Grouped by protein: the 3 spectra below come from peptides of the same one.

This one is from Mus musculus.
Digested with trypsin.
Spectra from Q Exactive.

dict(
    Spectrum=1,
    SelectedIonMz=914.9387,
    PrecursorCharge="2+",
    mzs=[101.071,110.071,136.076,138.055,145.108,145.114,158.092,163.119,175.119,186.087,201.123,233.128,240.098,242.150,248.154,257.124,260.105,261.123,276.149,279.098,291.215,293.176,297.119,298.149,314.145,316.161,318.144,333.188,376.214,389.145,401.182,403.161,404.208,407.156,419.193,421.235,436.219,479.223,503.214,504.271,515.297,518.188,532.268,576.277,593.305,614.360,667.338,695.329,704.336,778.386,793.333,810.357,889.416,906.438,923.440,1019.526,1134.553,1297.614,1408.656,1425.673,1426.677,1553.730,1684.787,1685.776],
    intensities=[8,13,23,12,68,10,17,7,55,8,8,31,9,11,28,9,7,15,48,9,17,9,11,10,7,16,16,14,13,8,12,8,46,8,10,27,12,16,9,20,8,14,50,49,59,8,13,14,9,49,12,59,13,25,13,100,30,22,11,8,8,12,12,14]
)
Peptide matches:
1. (+144.10)-MQQYDLQGQPYGTR: 99%
Peaks accounted for:
101.07  immonium Q
136.08  immonium Y
145.11  cleaved tag
158.09  y1-NH3
175.12  y1
186.09  int(QG)
233.13  int(PY-CO)
242.15  int(LQ)
248.15  a1
257.12  int(QQ)
261.12  int(PY)
276.15  b1
279.10  int(YD)
314.15  int(QGQ)
316.16  y3-NH3
318.14  int(PYG)
333.19  y3
376.21  a2
404.21  b2
407.16  int(QYD)
419.19  int(PYGT)
479.22  y4-NH3
504.27  a3
532.27  b3
576.28  y5-NH3
593.31  y5
667.34  a4
695.33  b4
704.34  y6-NH3
778.39  y7
793.33  b5-NH3
810.36  b5
889.42  y8-NH3
906.44  y8
923.44  b6
1019.53  y9
1134.55  y10
1297.61  y11
1408.66  y12-NH3
1425.67  y12
1426.68  y12 isotope
1553.73  b12

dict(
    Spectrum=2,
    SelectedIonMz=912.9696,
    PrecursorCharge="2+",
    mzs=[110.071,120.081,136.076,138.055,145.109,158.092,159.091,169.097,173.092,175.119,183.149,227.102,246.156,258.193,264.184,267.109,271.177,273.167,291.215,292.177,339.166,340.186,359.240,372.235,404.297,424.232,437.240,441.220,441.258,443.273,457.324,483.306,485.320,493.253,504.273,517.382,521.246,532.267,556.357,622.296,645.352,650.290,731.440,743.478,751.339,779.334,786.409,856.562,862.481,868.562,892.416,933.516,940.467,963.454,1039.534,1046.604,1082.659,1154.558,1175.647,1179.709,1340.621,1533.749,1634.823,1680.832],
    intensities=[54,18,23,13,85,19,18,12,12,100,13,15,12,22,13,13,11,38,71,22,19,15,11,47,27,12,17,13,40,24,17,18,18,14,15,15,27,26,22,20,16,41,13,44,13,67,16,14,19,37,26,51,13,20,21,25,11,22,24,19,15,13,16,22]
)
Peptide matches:
1. (+144.10)-INLADDVLAWEHER: 99%
Peaks accounted for:
110.07  immonium H
145.11  cleaved tag
158.09  y1-NH3
159.09  immonium W
175.12  y1
258.19  b1
372.24  b2
441.22  y3
457.32  a3
485.32  b3
556.36  b4
786.41  b6
940.47  y7
1039.53  y8
1154.56  y9
1340.62  y11

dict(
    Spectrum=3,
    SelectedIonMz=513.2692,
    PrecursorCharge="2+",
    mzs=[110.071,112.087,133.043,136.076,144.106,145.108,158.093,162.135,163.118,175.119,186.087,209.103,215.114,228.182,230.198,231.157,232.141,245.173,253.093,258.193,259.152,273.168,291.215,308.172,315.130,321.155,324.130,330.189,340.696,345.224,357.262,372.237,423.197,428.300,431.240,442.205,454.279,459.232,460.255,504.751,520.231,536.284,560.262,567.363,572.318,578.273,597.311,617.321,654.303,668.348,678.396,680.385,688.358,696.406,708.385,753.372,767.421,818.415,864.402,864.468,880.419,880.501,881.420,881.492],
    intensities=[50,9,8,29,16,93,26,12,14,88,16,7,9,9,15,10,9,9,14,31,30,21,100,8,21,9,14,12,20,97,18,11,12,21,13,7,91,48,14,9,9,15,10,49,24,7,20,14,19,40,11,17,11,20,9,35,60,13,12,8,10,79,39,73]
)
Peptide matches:
1. (+144.10)-QVMNAYR: 99%
Peaks accounted for:
112.09  immonium R-NH3
136.08  immonium Y
145.11  cleaved tag
158.09  y1-NH3
175.12  y1
245.17  a1
273.17  b1
321.16  y2-NH3
372.24  b2
617.32  b4
654.30  y5
688.36  b5
753.37  y6

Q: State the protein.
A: BOS complex subunit NCLN (Ncln, Q8VCM8).

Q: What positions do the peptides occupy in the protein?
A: MQQYDLQGQPYGTR (51-64), INLADDVLAWEHER (361-374), QVMNAYR (512-518).

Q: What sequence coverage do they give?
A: Covered: 35 of 563 residues = 6%.